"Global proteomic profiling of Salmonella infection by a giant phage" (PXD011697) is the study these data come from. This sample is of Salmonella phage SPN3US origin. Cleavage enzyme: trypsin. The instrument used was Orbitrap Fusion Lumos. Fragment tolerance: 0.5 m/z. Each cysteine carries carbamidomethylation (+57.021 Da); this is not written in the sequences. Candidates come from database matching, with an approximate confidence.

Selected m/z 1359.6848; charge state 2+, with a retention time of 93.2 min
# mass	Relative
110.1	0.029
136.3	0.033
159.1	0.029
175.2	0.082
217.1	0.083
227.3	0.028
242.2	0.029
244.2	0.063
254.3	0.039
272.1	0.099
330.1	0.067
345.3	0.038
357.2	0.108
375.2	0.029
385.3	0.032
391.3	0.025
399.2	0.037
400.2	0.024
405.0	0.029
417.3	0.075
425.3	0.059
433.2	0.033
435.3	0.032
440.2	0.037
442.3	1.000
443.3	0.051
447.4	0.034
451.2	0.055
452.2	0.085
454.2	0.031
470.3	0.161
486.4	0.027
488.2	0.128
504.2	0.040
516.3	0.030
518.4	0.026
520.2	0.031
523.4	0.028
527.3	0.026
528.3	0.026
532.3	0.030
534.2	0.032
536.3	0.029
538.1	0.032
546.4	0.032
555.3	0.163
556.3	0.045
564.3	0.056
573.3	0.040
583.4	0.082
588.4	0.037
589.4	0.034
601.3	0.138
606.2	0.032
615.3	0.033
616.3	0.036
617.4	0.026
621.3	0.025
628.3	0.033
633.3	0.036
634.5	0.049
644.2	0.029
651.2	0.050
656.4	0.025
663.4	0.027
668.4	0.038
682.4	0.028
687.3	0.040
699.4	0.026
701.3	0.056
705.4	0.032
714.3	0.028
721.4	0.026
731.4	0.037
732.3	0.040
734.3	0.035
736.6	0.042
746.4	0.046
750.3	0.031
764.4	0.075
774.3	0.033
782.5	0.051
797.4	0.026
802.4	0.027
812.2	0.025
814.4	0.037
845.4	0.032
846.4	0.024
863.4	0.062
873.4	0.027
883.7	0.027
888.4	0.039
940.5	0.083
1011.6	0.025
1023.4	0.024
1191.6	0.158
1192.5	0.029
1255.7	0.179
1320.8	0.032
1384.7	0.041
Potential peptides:
- SEISALYVEDNIEPM[Oxidation]AGTNIIPGLR (99%)
Mods: oxidation on M15; Monoisotopic mass: 2717.3582 Da; Precursor mass error: -1.2 ppm; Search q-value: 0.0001; Stretches of unproven order: S1-E2, E9-I12, P14-M15, G23-L24
Ions assigned:
| m/z | ion |
|---|---|
| 175.2 | y1 |
| 217.1 | b2 |
| 330.1 | b3 |
| 345.3 | y3 |
| 399.2 | b4-H2O |
| 417.3 | b4 |
| 425.3 | y4-NH3 |
| 442.3 | y4 |
| 443.3 | y4 M+1 |
| 470.3 | b5-H2O |
| 488.2 | b5 |
| 555.3 | y5 |
| 556.3 | y5 M+1 |
| 573.3 | a6 |
| 583.4 | b6-H2O |
| 601.3 | b6 |
| 668.4 | y6 |
| 746.4 | b7-H2O |
| 764.4 | b7 |
| 782.5 | y7 |
| 845.4 | b8-H2O |
| 863.4 | b8 |
| 883.7 | y8 |
| 940.5 | y9 |
| 1011.6 | y10 |
| 1255.7 | y12 |
| 1384.7 | y13 |